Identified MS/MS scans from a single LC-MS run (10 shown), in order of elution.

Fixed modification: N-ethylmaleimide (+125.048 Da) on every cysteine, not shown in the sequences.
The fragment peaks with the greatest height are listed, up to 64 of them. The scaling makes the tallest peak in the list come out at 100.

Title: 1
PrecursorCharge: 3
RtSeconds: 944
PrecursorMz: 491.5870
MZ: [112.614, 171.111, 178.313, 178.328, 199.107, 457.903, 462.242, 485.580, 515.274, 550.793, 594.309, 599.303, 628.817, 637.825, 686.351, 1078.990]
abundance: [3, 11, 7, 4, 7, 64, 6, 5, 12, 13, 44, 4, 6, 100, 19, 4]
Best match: TPSSASSARPTAPSR, probability 0.90
Mass error: +0.8 ppm; Explained intensity: 91%; Bonds covered: 5 of 14; Order taken from the database: S6-R15
Peak annotations:
ion	m/z
a2	171.111
b2	199.107
y14 3+	457.903
p-H2O 3+	485.580
y10 2+	515.274
y11 2+	550.793
y12 2+	594.309
y13-H2O 2+	628.817
y13 2+	637.825
y14 2+	686.351

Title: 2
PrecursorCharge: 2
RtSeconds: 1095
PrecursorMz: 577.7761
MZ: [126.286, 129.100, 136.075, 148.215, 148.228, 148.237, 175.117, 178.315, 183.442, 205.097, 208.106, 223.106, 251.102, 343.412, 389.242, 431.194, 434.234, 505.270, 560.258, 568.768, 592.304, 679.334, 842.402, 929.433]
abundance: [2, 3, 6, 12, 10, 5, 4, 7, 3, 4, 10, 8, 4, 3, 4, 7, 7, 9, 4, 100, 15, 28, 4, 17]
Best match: QPSYSSATSAR, probability 0.99
Mass error: +1.1 ppm; Explained intensity: 77%; Bonds covered: 7 of 10; Order taken from the database: Q1-P2, T8-A10
Peak annotations:
ion	m/z
imm Y	136.075
y1	175.117
b2-H2O	208.106
internal SY-CO	223.106
internal SY	251.102
y4	434.234
y5	505.270
p-H2O 2+	568.768
y6	592.304
y7	679.334
y8	842.402
y9	929.433

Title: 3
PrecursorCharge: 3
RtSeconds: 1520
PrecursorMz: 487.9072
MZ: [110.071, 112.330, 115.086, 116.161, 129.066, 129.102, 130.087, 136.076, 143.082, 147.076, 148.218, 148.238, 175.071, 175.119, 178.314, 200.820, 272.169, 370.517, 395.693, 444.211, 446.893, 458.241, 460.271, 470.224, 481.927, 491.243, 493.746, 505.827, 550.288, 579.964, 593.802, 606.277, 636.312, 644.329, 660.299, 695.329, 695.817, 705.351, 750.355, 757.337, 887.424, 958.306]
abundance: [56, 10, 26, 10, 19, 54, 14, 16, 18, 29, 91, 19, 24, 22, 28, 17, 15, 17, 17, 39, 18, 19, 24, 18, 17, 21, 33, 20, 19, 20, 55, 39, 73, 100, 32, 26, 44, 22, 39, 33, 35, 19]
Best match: SSTSLVHNPNYSR, probability 0.99
Mass error: -0.7 ppm; Explained intensity: 43%; Bonds covered: 8 of 12; Order taken from the database: P9-S12
Peak annotations:
ion	m/z
imm H	110.071
imm Y	136.076
a2	147.076
b2	175.071
y1	175.119
y7 2+	444.211
y8 2+	493.746
y9 2+	550.288
y10 2+	593.802
y5	636.312
y11 2+	644.329
y6	750.355
y7	887.424

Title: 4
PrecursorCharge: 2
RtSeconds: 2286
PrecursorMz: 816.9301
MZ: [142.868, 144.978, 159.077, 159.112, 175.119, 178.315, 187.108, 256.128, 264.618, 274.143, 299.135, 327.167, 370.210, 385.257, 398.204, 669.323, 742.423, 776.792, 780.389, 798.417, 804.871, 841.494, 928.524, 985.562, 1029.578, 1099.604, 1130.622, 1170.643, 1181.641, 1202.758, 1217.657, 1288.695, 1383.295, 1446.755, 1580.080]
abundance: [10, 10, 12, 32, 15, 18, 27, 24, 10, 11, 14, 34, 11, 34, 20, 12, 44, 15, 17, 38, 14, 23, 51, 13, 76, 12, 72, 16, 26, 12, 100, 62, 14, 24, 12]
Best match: SVSAASTTSVQQTPLR, probability 0.99
Mass error: -1.4 ppm; Explained intensity: 71%; Bonds covered: 11 of 15; Order taken from the database: S1-V2, Q11-T13, P14-L15
Peak annotations:
ion	m/z
internal SA	159.077
a2	159.112
y1	175.119
b2	187.108
b3-H2O	256.128
b3	274.143
b4-H2O	327.167
y3	385.257
b5-H2O	398.204
y6	742.423
y7	841.494
y8	928.524
y9	1029.578
y10	1130.622
y11	1217.657
y12	1288.695
y14	1446.755

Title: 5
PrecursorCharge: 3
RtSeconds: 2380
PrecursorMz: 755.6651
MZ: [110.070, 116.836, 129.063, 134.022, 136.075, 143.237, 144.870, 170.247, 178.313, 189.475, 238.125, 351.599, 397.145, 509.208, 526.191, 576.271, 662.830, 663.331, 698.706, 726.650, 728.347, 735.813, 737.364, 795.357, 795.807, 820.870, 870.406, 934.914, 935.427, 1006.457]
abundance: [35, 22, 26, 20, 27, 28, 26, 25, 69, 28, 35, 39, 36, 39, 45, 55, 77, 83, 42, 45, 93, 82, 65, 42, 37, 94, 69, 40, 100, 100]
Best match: SDGHEVGLPDDHAEMVASNER, probability 0.90
Mass error: -1.3 ppm; Explained intensity: 49%; Bonds covered: 8 of 20; Order taken from the database: D2-H4, G7-L8, P9-H12, E14-V16, A17-R21
Peak annotations:
ion	m/z
imm H	110.070
b4	397.145
b5	526.191
y5	576.271
y20 3+	726.650
y13 2+	735.813
b8	795.357
y15 2+	820.870
y16 2+	870.406
y17 2+	934.914
y8	935.427
y9	1006.457

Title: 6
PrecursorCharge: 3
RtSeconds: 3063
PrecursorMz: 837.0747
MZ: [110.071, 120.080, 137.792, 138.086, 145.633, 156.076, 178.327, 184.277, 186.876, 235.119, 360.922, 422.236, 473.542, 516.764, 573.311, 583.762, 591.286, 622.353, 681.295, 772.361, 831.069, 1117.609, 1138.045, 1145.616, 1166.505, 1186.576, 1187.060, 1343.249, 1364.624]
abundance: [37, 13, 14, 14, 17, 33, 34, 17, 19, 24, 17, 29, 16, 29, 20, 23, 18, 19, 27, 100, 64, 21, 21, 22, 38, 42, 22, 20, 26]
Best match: HPTARPGVSEIPTPYEADGEVMR, probability 0.90
Mass error: -1.8 ppm; Explained intensity: 48%; Bonds covered: 6 of 22; Order taken from the database: T3-E10, P12-T13, P14-D18, G19-R23
Peak annotations:
ion	m/z
imm H	110.071
b2	235.119
b10 2+	516.764
b11 2+	573.311
y10 2+	583.762
y5	591.286
p-H2O 3+	831.069
a11	1117.609
y21 2+	1138.045
b11	1145.616
y10	1166.505
y22 2+	1186.576
y12	1364.624

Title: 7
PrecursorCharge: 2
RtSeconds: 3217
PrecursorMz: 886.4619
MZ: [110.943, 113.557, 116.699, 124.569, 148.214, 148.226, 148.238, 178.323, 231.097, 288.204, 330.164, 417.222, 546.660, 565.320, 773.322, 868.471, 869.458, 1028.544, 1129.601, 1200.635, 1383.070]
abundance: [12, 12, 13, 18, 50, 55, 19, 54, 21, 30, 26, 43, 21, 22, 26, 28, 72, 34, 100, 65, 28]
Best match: LDTELATQQEIINQR, probability 0.90
Mass error: -1.1 ppm; Explained intensity: 36%; Bonds covered: 5 of 14; Order taken from the database: L1-T3, E4-L5, Q8-I12, N13-R15
Peak annotations:
ion	m/z
b3	330.164
y3	417.222
y8	1028.544
y9	1129.601
y10	1200.635

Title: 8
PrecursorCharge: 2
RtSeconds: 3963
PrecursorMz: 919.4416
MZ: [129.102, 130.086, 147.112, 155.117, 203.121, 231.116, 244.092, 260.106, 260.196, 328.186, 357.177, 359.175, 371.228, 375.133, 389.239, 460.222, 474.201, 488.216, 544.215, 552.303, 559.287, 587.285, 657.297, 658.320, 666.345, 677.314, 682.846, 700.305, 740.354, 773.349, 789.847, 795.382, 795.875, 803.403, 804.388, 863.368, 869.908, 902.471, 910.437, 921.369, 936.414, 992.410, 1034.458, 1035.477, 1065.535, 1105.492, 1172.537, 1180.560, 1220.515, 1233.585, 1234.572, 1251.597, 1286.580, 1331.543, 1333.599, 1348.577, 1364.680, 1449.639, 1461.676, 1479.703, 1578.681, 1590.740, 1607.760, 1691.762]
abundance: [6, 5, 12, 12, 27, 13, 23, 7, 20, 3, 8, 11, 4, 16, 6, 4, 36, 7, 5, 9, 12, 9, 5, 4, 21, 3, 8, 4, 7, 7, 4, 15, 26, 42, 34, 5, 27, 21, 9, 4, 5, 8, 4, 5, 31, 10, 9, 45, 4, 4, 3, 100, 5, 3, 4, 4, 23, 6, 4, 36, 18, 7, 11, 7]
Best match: VMQDIADYVHNYEIK, probability 0.99
Mass error: -1.6 ppm; Explained intensity: 91%; Bonds covered: 14 of 14; Order taken from the database: none
Peak annotations:
ion	m/z
y1-H2O	129.102
y1-NH3	130.086
y1	147.112
a2	203.121
b2	231.116
internal QD	244.092
internal MQ	260.106
y2	260.196
internal QDI	357.177
b3	359.175
y3-H2O	371.228
internal MQD	375.133
y3	389.239
b4	474.201
internal MQDI	488.216
internal HNYE	544.215
y4	552.303
a5	559.287
b5	587.285
b6	658.320
y5	666.345
y11 2+	682.846
y12 2+	740.354
b7	773.349
b13 2+	789.847
y13-H2O 2+	795.382
y13-NH3 2+	795.875
y6	803.403
y13 2+	804.388
y14 2+	869.908
y7	902.471
p-H2O 2+	910.437
b8	936.414
b9	1035.477
y8	1065.535
b10	1172.537
y9	1180.560
y10-H2O	1233.585
y10-NH3	1234.572
y10	1251.597
b11	1286.580
y11	1364.680
b12	1449.639
y12	1479.703
b13	1578.681
y13-NH3	1590.740
y13	1607.760
b14	1691.762

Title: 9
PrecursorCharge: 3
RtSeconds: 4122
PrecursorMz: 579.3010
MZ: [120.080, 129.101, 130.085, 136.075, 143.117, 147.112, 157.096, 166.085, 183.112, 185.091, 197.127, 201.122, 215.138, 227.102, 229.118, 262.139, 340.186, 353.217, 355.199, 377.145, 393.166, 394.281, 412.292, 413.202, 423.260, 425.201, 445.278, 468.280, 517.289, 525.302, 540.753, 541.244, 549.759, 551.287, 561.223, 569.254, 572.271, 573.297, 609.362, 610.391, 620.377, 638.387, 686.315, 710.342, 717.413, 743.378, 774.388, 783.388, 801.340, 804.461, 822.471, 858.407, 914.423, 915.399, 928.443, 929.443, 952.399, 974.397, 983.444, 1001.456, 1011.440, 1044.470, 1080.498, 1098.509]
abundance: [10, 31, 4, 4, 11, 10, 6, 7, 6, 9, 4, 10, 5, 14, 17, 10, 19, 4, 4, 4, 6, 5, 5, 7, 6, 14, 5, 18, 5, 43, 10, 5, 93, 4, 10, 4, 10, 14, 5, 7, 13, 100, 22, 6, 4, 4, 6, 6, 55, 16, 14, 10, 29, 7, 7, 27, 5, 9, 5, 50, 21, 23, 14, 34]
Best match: GLKPEIPSLDNFYDK, probability 0.99
Mass error: -1.0 ppm; Explained intensity: 80%; Bonds covered: 11 of 14; Order taken from the database: G1-L2, K3-E5
Peak annotations:
ion	m/z
imm F	120.080
y1-H2O	129.101
y1-NH3	130.085
imm Y	136.075
a2	143.117
y1	147.112
internal PS-CO	157.096
internal SL-H2O	183.112
internal PS	185.091
internal SL	201.122
internal PE	227.102
internal LD	229.118
y2	262.139
internal PEI	340.186
internal KPE	355.199
internal DNF	377.145
internal PSLD	413.202
y3	425.201
b9 2+	468.280
b5	525.302
y9-H2O 2+	540.753
y9-NH3 2+	541.244
y9 2+	549.759
y4	572.271
p-H2O 3+	573.297
a6	610.391
b6-H2O	620.377
b6	638.387
y5	686.315
y12-H2O 2+	710.342
y13-H2O 2+	774.388
y13 2+	783.388
y6	801.340
b8-H2O	804.461
b8	822.471
y7	914.423
y8-H2O	983.444
y8	1001.456
y9-H2O	1080.498
y9	1098.509

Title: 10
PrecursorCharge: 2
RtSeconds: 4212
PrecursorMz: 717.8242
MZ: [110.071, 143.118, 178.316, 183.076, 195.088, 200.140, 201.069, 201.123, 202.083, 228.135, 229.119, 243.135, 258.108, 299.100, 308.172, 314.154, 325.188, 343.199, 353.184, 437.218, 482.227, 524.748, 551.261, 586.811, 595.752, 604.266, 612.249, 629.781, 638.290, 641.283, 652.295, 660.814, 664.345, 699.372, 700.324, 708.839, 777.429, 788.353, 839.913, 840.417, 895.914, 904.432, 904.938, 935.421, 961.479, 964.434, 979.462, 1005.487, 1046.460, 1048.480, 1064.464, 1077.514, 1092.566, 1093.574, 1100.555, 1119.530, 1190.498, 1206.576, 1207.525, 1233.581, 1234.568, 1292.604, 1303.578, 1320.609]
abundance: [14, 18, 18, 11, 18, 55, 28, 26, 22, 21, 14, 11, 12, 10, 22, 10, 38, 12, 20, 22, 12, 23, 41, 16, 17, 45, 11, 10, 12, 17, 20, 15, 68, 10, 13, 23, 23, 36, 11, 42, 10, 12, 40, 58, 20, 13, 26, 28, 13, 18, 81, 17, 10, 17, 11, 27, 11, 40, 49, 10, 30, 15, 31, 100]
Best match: EAGIEFFDTYDK, probability 0.99
Mass error: -0.9 ppm; Explained intensity: 19%; Bonds covered: 6 of 11; Order taken from the database: E1-A2, D8-K12
Peak annotations:
ion	m/z
b2-H2O	183.076
b3	258.108
b4-H2O	353.184
b5-H2O	482.227
y5	641.283
y6	788.353
y7	935.421
y8-H2O	1046.460
y8	1064.464
y10	1234.568

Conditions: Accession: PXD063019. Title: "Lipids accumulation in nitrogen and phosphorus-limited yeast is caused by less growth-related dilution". Species listed for the study: Yarrowia lipolytica and Rhodotorula toruloides. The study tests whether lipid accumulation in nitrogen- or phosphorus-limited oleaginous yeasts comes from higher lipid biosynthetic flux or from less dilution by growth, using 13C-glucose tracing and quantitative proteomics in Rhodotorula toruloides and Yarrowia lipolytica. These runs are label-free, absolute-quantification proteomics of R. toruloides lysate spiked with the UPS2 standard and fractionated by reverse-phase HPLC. The protease used was trypsin. The experiment used HCD for fragmentation.